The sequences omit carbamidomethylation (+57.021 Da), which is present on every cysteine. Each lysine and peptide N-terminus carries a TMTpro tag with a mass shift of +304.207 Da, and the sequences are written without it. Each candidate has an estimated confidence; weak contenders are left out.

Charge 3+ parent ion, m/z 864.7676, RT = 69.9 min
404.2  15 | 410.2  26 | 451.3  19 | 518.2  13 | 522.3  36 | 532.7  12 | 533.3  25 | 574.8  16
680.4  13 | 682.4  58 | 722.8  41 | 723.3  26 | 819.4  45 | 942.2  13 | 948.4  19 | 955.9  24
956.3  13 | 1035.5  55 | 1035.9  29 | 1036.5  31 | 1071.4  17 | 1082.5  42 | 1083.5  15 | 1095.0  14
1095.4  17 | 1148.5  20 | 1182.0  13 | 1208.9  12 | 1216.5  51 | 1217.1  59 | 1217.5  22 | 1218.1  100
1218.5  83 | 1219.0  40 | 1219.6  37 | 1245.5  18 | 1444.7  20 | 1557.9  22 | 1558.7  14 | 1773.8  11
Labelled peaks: 451.3 [y1+], 522.3 [y2+], 682.4 [y3+], 819.4 [y4+], 410.2 [y4++], 948.4 [y5+], 1035.5 [y6+], 518.2 [y6++], 1148.5 [y7+], 574.8 [y7++], 1095.4 [y16++], 404.2 [b1+], 533.3 [b2+], 680.4 [b3+], 1082.5 [b7+], 1245.5 [b8+], 1444.7 [b10+], 722.8 [b10++], 1557.9 [b11+], 1773.8 [b13+], 955.9 [b14++], 1035.9 [b15++], 1071.4 [b16++], 1083.5 [b7+ iso1], 1558.7 [b11+ iso1]
Leading candidate: VEFGESEYQAISEHCAK (near certain)
Chemical formula: C101[13C]14H176N24[15N]4O37S
Theoretical neutral mass: 2591.2823 Da
Matched intensity: 54%
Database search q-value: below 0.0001
Observed mass: 2591.281 Da

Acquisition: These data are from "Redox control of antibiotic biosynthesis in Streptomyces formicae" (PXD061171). Source species: Streptomyces formicae. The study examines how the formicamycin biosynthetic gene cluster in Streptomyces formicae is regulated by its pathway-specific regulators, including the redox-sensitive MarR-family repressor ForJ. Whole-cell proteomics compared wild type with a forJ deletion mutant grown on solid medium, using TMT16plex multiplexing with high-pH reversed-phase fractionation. Recorded for this sample: material: whole-cell biomass; medium: SFM agar; time: 5 days growth. Proteins were cut into peptides with trypsin. The peptide ions were fragmented by CID; the mass spectrometer was Orbitrap Eclipse. Fragments were measured at unit resolution, so match them within 0.5 m/z.